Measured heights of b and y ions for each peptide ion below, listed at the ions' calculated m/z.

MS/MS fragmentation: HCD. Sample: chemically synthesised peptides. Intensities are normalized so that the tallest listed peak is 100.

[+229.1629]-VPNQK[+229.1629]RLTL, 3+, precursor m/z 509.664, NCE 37
132.102,4 = y1+
233.150,11 = y2+
329.239,75 = b1+
430.300,1 = y5++
494.329,4 = y6++
502.335,2 = y4+
513.329,22 = b5++
540.334,10 = b3+
551.351,3 = y7++
599.877,100 = y8++
1198.747,3 = y8+

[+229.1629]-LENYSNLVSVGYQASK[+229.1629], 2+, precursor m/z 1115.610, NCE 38
343.254,68 = b1+
376.276,84 = y1+
463.308,83 = y2+
472.297,79 = b2+
534.345,71 = y3+
586.340,83 = b3+
662.403,36 = y4+
749.403,51 = b4+
825.467,21 = y5+
836.435,41 = b5+
882.488,89 = y6+
950.478,100 = b6+
981.557,29 = y7+
1063.562,75 = b7+
1068.589,74 = y8+
1162.631,48 = b8+
1167.657,20 = y9+
1249.663,19 = b9+
1280.741,8 = y10+
1394.784,6 = y11+
1405.752,10 = b11+
1481.816,4 = y12+

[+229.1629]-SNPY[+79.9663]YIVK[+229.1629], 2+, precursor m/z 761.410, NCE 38
317.202,39 = b1+
376.276,76 = y1+
431.245,100 = b2+
475.344,39 = y2+
528.298,3 = b3+
546.291,10 = y6++
588.428,18 = y3+
751.492,17 = y4+
771.328,10 = b4+
934.391,14 = b5+
994.521,3 = y5+
1047.475,11 = b6+
1091.574,41 = y6+
1146.543,9 = b7+
1205.617,5 = y7+

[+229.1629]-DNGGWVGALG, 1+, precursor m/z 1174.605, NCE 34
345.197,49 = b1+
459.240,33 = b2+
516.262,22 = b3+
573.283,90 = b4+
716.373,6 = y8+
759.362,100 = b5+
858.431,36 = b6+
915.452,29 = b7+
986.489,19 = b8+

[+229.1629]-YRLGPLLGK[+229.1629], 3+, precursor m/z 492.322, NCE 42
275.171,30 = b2++
331.713,1 = b3++
360.224,8 = b4++
376.276,17 = y1+
378.763,1 = y5++
393.234,10 = b1+
408.750,14 = b5++
433.297,100 = y2+
465.292,11 = b6++
521.834,4 = b7++
541.866,2 = y8++
546.381,46 = y3+
549.335,3 = b2+
550.345,4 = b8++
719.440,2 = b4+
756.518,5 = y5+
813.540,5 = y6+
816.493,1 = b5+
926.624,2 = y7+
929.577,4 = b6+
1042.661,1 = b7+
1099.682,1 = b8+

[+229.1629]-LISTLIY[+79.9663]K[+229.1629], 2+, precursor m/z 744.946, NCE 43
343.254,100 = b1+
376.276,66 = y1+
456.338,31 = b2+
543.370,19 = b3+
619.305,30 = y2+
644.418,23 = b4+
732.389,15 = y3+
757.502,28 = b5+
845.474,14 = y4+
870.586,13 = b6+
946.521,8 = y5+
1033.553,16 = y6+
1146.637,6 = y7+

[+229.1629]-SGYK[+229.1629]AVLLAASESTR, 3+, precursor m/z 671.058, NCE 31
175.119,35 = y1+
276.167,5 = y2+
317.202,12 = b1+
363.199,34 = y3+
374.224,6 = b2+
447.776,22 = b4++
483.295,50 = b5++
492.241,4 = y4+
532.829,100 = b6++
537.287,6 = b3+
579.273,12 = y5+
589.371,100 = b7++
645.913,80 = b8++
650.310,24 = y6+
681.431,65 = b9++
716.950,32 = b10++
721.348,43 = y7+
737.943,7 = y12++
760.466,15 = b11++
819.475,3 = y13++
824.987,14 = b12++
834.432,28 = y8+
847.986,12 = y14++
868.503,6 = b13++
919.027,10 = b14++
947.516,29 = y9+
1046.584,9 = y10+
1064.651,2 = b6+
1117.621,10 = y11+

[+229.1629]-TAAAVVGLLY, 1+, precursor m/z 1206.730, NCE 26
331.218,3 = b1+
402.255,5 = b2+
473.292,10 = b3+
544.329,28 = b4+
643.398,72 = b5+
742.466,88 = b6+
799.488,45 = b7+
912.572,100 = b8+
1025.656,93 = b9+

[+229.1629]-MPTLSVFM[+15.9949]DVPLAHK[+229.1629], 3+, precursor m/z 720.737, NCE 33
257.171,13 = y2++
292.690,16 = y3++
349.232,5 = y4++
361.211,10 = b1+
376.276,26 = y1+
397.758,86 = y5++
447.292,28 = y6++
504.806,2 = y7++
513.335,40 = y2+
559.311,3 = b3+
584.372,29 = y3+
651.858,3 = y9++
672.395,8 = b4+
697.456,11 = y4+
759.427,13 = b5+
794.509,100 = y5+
858.496,22 = b6+
893.577,5 = y6+
900.500,1 = y14++
1005.564,7 = b7+
1008.604,6 = y7+
1152.599,2 = b8+
1155.639,1 = y8+
1267.626,17 = b9+
1302.708,6 = y9+
1366.695,9 = b10+

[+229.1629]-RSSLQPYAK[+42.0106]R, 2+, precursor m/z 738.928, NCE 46
175.119,100 = y1+
345.224,10 = y2+
386.271,16 = b1+
401.243,56 = b5++
416.262,8 = y3+
449.769,25 = b6++
531.301,12 = b7++
560.335,10 = b3+
579.325,6 = y4+
673.419,31 = b4+
676.378,30 = y5+
801.478,32 = b5+
1061.594,6 = b7+
1091.584,20 = y9+

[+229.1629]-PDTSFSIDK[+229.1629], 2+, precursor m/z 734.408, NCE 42
376.276,100 = y1+
442.250,84 = b2+
491.303,20 = y2+
543.298,16 = b3+
604.387,10 = y3+
630.330,22 = b4+
691.419,15 = y4+
777.398,11 = b5+
838.487,10 = y5+
864.430,16 = b6+
925.519,6 = y6+
977.514,5 = b7+
1026.567,10 = y7+
1092.541,16 = b8+

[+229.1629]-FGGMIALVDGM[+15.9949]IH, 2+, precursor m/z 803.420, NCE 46
156.077,100 = y1+
269.161,10 = y2+
377.239,8 = b1+
434.260,6 = b2+
491.282,19 = b3+
622.322,53 = b4+
735.406,36 = b5+
806.443,52 = b6+
919.527,17 = b7+
1018.596,2 = b8+
1133.623,3 = b9+
1190.644,2 = b10+

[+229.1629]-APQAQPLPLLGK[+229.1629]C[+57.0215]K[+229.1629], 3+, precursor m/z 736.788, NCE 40
301.207,80 = b1+
376.276,32 = y1+
398.260,4 = b2+
447.286,2 = y3++
475.797,10 = y4++
526.319,63 = b3+
532.339,15 = y5++
536.306,22 = y2+
588.881,4 = y6++
597.356,54 = b4+
637.407,71 = y7++
693.949,5 = y8++
725.414,100 = b5+
742.475,21 = y9++
822.467,6 = b6+
842.023,2 = y11++
893.564,8 = y3+
935.551,19 = b7+
950.586,49 = y4+
954.579,7 = y13++
1032.604,6 = b8+
1063.670,26 = y5+
1145.688,5 = b9+
1176.754,11 = y6+
1273.807,77 = y7+
1386.891,5 = y8+
1483.943,19 = y9+